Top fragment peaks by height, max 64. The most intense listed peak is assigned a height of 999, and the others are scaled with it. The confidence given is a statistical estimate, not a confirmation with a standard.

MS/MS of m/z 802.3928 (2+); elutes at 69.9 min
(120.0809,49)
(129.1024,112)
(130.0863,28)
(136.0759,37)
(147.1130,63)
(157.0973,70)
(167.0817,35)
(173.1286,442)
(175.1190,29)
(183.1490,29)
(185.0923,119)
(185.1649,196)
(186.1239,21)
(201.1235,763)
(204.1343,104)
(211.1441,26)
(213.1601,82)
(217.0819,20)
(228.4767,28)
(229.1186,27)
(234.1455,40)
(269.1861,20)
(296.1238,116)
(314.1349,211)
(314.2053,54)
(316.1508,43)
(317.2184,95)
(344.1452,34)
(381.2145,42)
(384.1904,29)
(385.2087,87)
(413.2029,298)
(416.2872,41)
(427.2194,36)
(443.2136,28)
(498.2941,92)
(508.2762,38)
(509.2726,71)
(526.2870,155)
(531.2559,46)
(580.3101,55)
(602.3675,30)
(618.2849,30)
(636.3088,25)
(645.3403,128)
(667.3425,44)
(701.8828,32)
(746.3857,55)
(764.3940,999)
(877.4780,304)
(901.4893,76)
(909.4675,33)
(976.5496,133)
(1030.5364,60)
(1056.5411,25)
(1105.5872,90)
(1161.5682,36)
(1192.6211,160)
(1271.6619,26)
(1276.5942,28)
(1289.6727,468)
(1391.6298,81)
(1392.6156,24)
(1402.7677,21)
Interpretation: VLDDMEGNQWVLGK
P(correct): 0.90
Modified residues: none
Theoretical neutral mass: 1602.7712 Da
Error: -0.1 ppm
Explained intensity: 16%
Backbone bonds with an ion: 10 of 13
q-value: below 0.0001
From protein: Serine/threonine-protein kinase VRK2 (VRK2, Q86Y07)
Protein positions: 20-33
Organism: Homo sapiens
Peak labels: 129.1024 y1-H2O+ | 130.0863 y1-NH3+ | 147.1130 y1+ | 185.1649 a2+ | 186.1239 y2-H2O+ | 204.1343 y2+ | 213.1601 b2+ | 317.2184 y3+ | 416.2872 y4+ | 443.2136 b4+ | 602.3675 y5+ | 901.4893 y8+ | 1030.5364 y9+ | 1161.5682 y10+ | 1276.5942 y11+ | 1391.6298 y12+
Further peaks fit a co-eluting peptide: TVIPSEVLPSAGAFSK/2 at m/z 801.94, with 201.1235 b2+ | 234.1455 y2+ | 314.2053 b3+ | 381.2145 y3+ | 498.2941 b5+ | 509.2726 y5+ | 580.3101 y6+ | 667.3425 y7+ | 764.3940 y8+ | 877.4780 y9+ | 976.5496 y10+ | 1105.5872 y11+ | 1192.6211 y12+ | 1289.6727 y13+ | 1402.7677 y14+

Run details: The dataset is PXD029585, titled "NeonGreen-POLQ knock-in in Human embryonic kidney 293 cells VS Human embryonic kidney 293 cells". The biological material was derived from Homo sapiens. Sample conditions: strain: HEK-293T; material: nuclear extract; extract: mNeonGreen-Trap immunoprecipitation. The sample was digested using trypsin. Instrument: Orbitrap Exploris 480; fragmentation: HCD.